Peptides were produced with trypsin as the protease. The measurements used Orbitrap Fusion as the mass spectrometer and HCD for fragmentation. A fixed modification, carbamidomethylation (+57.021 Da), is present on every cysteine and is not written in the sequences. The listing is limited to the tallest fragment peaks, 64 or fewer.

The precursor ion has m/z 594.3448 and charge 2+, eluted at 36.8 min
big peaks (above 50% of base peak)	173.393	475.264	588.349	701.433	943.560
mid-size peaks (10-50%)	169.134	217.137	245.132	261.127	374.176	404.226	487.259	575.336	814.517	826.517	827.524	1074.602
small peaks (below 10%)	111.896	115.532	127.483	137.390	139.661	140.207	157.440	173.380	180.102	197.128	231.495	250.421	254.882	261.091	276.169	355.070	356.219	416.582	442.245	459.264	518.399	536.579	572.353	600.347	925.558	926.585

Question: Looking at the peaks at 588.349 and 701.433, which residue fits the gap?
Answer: A gap of 113.084 fits leucine or isoleucine (L/I), residue mass 113.084.

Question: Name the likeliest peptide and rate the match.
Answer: {"IMELLIAQTR": 0.99}

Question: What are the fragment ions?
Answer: {"y2": 276.169, "y3": 404.226, "y4": 475.264, "y5": 588.349, "y6": 701.433, "y7": 814.517, "y8": 943.560, "y9": 1074.602, "b2": 245.132, "b3": 374.176, "b4": 487.259, "b5": 600.347, "a2": 217.137, "a4": 459.264, "a5": 572.353, "ME internal": 261.091, "ELL internal": 356.219}